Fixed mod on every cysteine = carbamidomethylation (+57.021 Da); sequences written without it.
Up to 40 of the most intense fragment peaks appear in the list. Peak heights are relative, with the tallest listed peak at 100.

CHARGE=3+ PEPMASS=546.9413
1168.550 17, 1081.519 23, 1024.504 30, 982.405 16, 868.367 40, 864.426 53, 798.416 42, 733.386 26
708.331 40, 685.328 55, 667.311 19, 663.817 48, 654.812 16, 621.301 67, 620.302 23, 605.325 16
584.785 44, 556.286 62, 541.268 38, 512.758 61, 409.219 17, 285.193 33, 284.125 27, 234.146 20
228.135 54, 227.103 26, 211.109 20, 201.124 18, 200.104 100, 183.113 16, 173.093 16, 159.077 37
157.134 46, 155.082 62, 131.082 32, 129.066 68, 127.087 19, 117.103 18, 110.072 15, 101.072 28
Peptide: AGAISASGPELQ(deam)GAGHSK 99%
PTMs: deamidation on Q12 | Calculated mass: 1637.8009 Da | Explained intensity: 67% | Bonds covered: 11 of 17 | Protein match: Neuroblast differentiation-associated protein AHNAK (AHNAK, Q09666) | Protein positions: 226-243 | Precursor neutral mass: 1637.802 Da | Residues whose order the peaks leave open: A1-G2, P9-E10, G13-H16, S17-K18
Fragment matches:
1168.550 17 <y12+>, 1081.519 23 <y11+>, 1024.504 30 <y10+>, 982.405 16 <?>, 868.367 40 <?>, 864.426 53 <?>, 798.416 42 <y8+>, 733.386 26 <?>
708.331 40 <?>, 685.328 55 <y7+>, 667.311 19 <y7-H2O+>, 663.817 48 <y14++>, 654.812 16 <y14-H2O++>, 621.301 67 <?>, 620.302 23 <y13++>, 605.325 16 <?>
584.785 44 <y12++>, 556.286 62 <y6+>, 541.268 38 <y11++>, 512.758 61 <y10++>, 409.219 17 <?>, 285.193 33 <?>, 284.125 27 <internal GPE>, 234.146 20 <y2+>
228.135 54 <?>, 227.103 26 <internal PE>, 211.109 20 <?>, 201.124 18 <internal IS>, 200.104 100 <b3+>, 183.113 16 <internal IS-H2O>, 173.093 16 <?>, 159.077 37 <internal SA>
157.134 46 <?>, 155.082 62 <internal GP>, 131.082 32 <internal SA-CO>, 129.066 68 <b2+>, 127.087 19 <internal GP-CO>, 117.103 18 <?>, 110.072 15 <Imm-H>, 101.072 28 <a2+>

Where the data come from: Species sampled: Homo sapiens. Sample conditions: material: cells; extract: HLA class I bound peptides (immunoprecipitation); fraction: SCX fraction 1. Method used for fragmentation: HCD.